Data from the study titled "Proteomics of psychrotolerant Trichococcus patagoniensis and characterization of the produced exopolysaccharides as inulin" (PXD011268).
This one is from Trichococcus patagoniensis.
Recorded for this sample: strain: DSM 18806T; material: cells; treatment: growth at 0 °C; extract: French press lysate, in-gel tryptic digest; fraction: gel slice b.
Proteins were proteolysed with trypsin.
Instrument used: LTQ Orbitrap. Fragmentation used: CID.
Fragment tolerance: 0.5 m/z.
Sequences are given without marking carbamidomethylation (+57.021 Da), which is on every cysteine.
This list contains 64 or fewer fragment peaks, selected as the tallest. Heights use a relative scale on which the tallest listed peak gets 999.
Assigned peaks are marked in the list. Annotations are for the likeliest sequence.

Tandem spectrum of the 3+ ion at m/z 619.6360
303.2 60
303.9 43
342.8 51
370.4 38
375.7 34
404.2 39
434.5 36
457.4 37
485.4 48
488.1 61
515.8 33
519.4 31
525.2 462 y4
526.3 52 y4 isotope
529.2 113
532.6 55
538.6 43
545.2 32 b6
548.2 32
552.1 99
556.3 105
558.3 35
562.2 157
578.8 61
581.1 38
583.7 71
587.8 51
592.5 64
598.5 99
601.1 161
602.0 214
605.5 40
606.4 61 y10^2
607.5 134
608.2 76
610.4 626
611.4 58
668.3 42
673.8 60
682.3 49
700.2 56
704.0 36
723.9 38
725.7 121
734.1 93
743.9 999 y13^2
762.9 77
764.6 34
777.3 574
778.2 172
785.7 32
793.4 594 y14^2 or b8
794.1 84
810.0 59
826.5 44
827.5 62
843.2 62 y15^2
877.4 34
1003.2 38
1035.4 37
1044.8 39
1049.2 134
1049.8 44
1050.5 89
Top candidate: GDVVSSTFDQQPANHVR
Conf.: high
Could also be: none
Mods: none | Elemental formula: C78H121N25O28 | Bond coverage: 5 of 16 | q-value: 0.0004 | Precursor neutral mass: 1855.886 Da